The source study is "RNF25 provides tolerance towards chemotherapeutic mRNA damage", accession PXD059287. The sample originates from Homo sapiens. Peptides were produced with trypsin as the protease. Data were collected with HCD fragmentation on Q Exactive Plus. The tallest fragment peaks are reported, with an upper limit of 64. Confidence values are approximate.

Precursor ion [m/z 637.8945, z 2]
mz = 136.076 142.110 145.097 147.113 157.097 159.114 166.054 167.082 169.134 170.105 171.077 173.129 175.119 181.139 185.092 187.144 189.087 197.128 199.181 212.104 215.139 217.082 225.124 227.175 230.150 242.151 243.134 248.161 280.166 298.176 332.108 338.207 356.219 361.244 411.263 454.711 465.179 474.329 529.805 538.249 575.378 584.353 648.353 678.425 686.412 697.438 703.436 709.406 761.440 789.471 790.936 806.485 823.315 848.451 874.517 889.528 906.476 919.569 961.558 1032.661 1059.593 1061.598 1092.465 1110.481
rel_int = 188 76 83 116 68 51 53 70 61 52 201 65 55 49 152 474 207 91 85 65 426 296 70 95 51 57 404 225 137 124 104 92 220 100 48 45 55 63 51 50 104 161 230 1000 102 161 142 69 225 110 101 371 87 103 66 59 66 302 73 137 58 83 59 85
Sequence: ELLLQPVTISR[Label:13C(6)] (almost certain)
Modified residues: a heavy SILAC label on R11; Elemental formula: C51[13C]6H101N15O17; Theoretical neutral mass: 1273.7701 Da; Share of listed intensity explained: 38%; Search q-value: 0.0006; Protein's organism: Homo sapiens; Precursor neutral mass: 1273.774 Da
Fragment matches: 181.139 -> y1 | 678.425 -> y6 | 806.485 -> y7 | 919.569 -> y8 | 1032.661 -> y9 | 243.134 -> b2 | 356.219 -> b3 | 225.124 -> b2-H2O | 338.207 -> b3-H2O | 215.139 -> a2 | 280.166 -> int(PVT-H2O) | 298.176 -> int(PVT) | 411.263 -> int(PVTI)